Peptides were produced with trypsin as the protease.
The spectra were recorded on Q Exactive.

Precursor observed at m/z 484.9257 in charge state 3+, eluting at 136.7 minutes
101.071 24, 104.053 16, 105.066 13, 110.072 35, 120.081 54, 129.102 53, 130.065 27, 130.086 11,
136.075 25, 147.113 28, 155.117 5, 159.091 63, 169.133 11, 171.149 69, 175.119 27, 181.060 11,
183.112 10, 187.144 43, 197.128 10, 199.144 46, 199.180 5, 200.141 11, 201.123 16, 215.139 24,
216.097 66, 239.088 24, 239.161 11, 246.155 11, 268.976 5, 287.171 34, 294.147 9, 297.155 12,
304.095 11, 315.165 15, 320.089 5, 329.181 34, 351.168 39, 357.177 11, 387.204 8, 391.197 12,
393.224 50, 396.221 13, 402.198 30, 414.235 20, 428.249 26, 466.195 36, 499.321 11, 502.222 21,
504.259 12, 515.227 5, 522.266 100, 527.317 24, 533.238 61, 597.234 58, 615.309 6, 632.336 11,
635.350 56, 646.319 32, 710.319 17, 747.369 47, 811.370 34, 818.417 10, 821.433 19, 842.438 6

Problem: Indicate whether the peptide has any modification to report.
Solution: Nope.

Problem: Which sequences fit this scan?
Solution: FKDLQWLEFAR
Est. probability: 99%
Next best: n/a

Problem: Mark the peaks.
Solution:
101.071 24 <immonium Q>, 104.053 16 <unassigned>, 105.066 13 <unassigned>, 110.072 35 <unassigned>, 120.081 54 <immonium F>, 129.102 53 <unassigned>, 130.065 27 <unassigned>, 130.086 11 <unassigned>,
136.075 25 <unassigned>, 147.113 28 <unassigned>, 155.117 5 <unassigned>, 159.091 63 <immonium W>, 169.133 11 <unassigned>, 171.149 69 <unassigned>, 175.119 27 <y(1)>, 181.060 11 <unassigned>,
183.112 10 <unassigned>, 187.144 43 <unassigned>, 197.128 10 <unassigned>, 199.144 46 <unassigned>, 199.180 5 <unassigned>, 200.141 11 <unassigned>, 201.123 16 <unassigned>, 215.139 24 <unassigned>,
216.097 66 <unassigned>, 239.088 24 <unassigned>, 239.161 11 <unassigned>, 246.155 11 <y(2)>, 268.976 5 <unassigned>, 287.171 34 <unassigned>, 294.147 9 <unassigned>, 297.155 12 <unassigned>,
304.095 11 <unassigned>, 315.165 15 <unassigned>, 320.089 5 <unassigned>, 329.181 34 <unassigned>, 351.168 39 <unassigned>, 357.177 11 <internal DLQ>, 387.204 8 <unassigned>, 391.197 12 <b(3)>,
393.224 50 <y(3)>, 396.221 13 <unassigned>, 402.198 30 <unassigned>, 414.235 20 <unassigned>, 428.249 26 <unassigned>, 466.195 36 <unassigned>, 499.321 11 <unassigned>, 502.222 21 <unassigned>,
504.259 12 <y(4)-H2O>, 515.227 5 <unassigned>, 522.266 100 <y(4)>, 527.317 24 <unassigned>, 533.238 61 <unassigned>, 597.234 58 <unassigned>, 615.309 6 <b(5)-NH3>, 632.336 11 <b(5)>,
635.350 56 <y(5)>, 646.319 32 <unassigned>, 710.319 17 <unassigned>, 747.369 47 <unassigned>, 811.370 34 <unassigned>, 818.417 10 <b(6)>, 821.433 19 <y(6)>, 842.438 6 <unassigned>

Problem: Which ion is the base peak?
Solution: The ion y(4) gives the peak at m/z 522.266; it corresponds to the last 4 residues (EFAR), charge 1+.

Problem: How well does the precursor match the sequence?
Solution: -0.6 ppm, based on a calculated m/z of 484.9260.

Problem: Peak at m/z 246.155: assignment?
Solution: m/z 246.155 is identified as y(2), representing the last 2 residues (AR), charge 1+.